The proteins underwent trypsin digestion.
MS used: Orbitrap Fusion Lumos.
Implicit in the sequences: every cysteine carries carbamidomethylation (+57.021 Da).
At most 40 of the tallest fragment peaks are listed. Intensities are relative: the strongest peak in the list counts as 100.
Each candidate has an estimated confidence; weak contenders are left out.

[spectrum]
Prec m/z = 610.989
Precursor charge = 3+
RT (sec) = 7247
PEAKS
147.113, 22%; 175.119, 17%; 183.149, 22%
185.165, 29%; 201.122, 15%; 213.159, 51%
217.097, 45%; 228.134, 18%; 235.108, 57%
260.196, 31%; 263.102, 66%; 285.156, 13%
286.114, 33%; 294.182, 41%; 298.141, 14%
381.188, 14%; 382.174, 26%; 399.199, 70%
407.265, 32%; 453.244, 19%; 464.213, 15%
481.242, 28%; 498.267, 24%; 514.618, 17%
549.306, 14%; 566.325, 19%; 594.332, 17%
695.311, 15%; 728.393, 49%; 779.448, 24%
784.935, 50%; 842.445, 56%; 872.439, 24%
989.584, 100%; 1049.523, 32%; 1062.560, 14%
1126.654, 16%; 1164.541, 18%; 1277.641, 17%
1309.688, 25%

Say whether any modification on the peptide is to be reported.
Negative.

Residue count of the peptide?
16 residues in total.

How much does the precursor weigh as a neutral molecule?
1829.945 Da, found by subtracting 1.00728 from the m/z and multiplying the difference by 3.

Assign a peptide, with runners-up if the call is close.
FDLSQNHPLGMAIFLK
P(correct): 99%

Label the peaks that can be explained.
989.584 y9+, 263.102 b2+, 235.108 a2+, 842.445 y15++, 784.935 y14++, 728.393 y13++, 407.265 y3+, 260.196 y2+, 779.448 y7+, 147.113 y1+, 201.122 int(LS)